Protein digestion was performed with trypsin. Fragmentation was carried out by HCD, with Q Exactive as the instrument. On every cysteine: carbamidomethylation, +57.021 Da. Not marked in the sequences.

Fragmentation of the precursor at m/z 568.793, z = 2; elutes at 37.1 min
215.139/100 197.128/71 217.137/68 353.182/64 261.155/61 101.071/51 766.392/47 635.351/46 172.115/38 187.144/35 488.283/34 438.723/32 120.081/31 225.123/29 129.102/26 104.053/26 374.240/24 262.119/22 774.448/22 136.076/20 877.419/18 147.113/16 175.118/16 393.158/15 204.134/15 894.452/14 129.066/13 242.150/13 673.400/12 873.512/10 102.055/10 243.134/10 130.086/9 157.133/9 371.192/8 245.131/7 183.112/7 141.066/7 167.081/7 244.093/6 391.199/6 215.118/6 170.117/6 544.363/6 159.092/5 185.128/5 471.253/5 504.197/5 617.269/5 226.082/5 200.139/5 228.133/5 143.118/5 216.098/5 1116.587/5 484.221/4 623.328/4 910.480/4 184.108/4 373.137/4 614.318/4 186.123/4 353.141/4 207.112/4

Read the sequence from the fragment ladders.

Precursor (2+) at m/z 568.793: neutral mass 1135.571 Da.

y series (read from the C-terminus; start 19.018, water plus a proton):
y1 147.113: +128.095 = K
y2 204.134: +57.021 = G
y3 261.155: +57.021 = G
y4 374.240: +113.085 = L/I
y5 488.283: +114.043 = N
y6 635.351: +147.068 = F
y7 766.392: +131.041 = M
y8 894.452: +128.060 = Q
What is left from the last y ion to MH+: 242.13 = possibly E + L/I, or K + N

Here is the b series, read from the N-terminus and starting from a proton (1.007):
b2 243.134: +242.127 = possibly E + L/I, or K + N
b3 371.192: +128.058 = Q

From these steps alone: <gap 242.127>QMFNLGGK. L stands for leucine or isoleucine, which have the same mass.

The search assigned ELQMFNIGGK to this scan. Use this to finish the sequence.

242.127: EL, 242.127 by calculation
Total: 1135.570 Da calculated, 1135.571 Da from the precursor.

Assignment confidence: 0.99
Assignments: 101.07: Imm-Q, 102.06: a1, 104.05: Imm-M, 120.08: Imm-F, 129.10: y1-H2O, 130.09: y1-NH3, 147.11: y1, 186.12: y2-H2O, 200.14: internal NI-CO, 204.13: y2, 215.14: a2, 225.12: b2-H2O, 228.13: internal NI, 242.15: internal LQ, 243.13: b2, 261.16: y3, 262.12: internal FN, 353.18: b3-H2O, 371.19: b3, 374.24: y4, 393.16: internal MFN, 471.25: y5-NH3, 484.22: b4-H2O, 488.28: y5, 635.35: y6, 766.39: y7, 877.42: y8-NH3, 894.45: y8